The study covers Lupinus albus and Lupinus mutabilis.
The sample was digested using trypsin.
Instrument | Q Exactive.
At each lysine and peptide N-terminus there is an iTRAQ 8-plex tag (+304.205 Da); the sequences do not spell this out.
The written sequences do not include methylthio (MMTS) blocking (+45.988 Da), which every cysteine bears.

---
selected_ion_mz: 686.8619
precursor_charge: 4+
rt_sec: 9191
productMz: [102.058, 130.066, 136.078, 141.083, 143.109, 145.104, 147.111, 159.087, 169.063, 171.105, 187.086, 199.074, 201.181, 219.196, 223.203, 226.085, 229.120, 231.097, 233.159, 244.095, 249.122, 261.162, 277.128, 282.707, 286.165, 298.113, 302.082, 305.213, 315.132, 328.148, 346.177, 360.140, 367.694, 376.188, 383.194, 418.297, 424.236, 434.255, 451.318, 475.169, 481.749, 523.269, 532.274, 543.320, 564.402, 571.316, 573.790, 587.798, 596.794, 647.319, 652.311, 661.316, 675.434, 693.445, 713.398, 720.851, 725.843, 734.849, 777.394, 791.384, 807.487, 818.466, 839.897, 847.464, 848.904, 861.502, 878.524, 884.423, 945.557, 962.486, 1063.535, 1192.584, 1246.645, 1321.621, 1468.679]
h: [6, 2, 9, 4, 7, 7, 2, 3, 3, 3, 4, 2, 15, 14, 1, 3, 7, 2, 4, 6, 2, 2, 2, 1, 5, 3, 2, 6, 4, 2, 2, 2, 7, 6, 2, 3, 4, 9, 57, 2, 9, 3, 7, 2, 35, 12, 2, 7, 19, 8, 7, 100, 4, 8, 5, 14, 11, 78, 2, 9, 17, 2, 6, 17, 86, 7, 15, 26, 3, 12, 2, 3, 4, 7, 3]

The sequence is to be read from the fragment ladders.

Neutral mass 2743.418 Da (precursor m/z 686.8619, 4+).

y ladder, starting at 19.018 for water plus a proton, read from the C-terminus:
y1 451.318: +432.300 = K(+304.21)
y2 564.402: +113.084 = L/I
y3 693.445: +129.043 = E
y4 807.487: +114.042 = N
y5 878.524: +71.037 = A
From the final y ion to the whole peptide (MH+): 1865.90 = residues left unassigned

b series from the N-terminal end, starting value H+ (1.007):
b1 434.255: +433.248 = E with the terminal +304.21
b2 571.316: +137.061 = H
b4 847.464: +276.148 = maybe L/I + Y; order not shown
b5 962.486: +115.022 = tentatively D
b6 1063.535: +101.049 = T
b7 1192.584: +129.049 = E
b8 1321.621: +129.037 = E
b9 1468.679: +147.058 = F

The complement of y 878.524 lies 398.23 from b 1468.679: residues left unassigned

The steps fix EH<gap 276.148><gap 115.022>TEEF<gap 398.23>ANELK, where a mass stands for residues that they leave open. L is written for L/I.

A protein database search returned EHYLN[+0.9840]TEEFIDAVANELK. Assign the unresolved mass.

276.148 Da is YL, whose residues add up to 276.147.
115.022 Da is N[+0.9840], whose residues add up to 115.027.
398.23 Da is IDAV, whose residues add up to 398.217.
Peptide mass: 2743.417 Da (calculated).

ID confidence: 99%
Identified fragments: 451.318 is y1, 564.402 is y2, 282.707 is y2^2+, 693.445 is y3, 807.487 is y4, 878.524 is y5, 434.255 is b1, 571.316 is b2, 286.165 is b2^2+, 367.694 is b3^2+, 847.464 is b4, 424.236 is b4^2+, 962.486 is b5, 481.749 is b5^2+, 1063.535 is b6, 532.274 is b6^2+, 1192.584 is b7, 596.794 is b7^2+, 1321.621 is b8, 661.316 is b8^2+, 1468.679 is b9, 734.849 is b9^2+, 791.384 is b10^2+, 848.904 is b11^2+, 884.423 is b12^2+, 675.434 is y3-H2O, 861.502 is y5-NH3, 523.269 is b6-H2O^2+, 652.311 is b8-H2O^2+, 725.843 is b9-H2O^2+, 839.897 is b11-H2O^2+, 543.320 is a2, 229.120 is internal-LN[+0.9840], 231.097 is internal-TE, 244.095 is internal-NE, 261.162 is internal-FI, 315.132 is internal-ANE, 360.140 is internal-TEE, 376.188 is internal-FID, 475.169 is internal-N[+0.9840]TEE, 136.078 is immonium Y, 305.213 is cleaved tag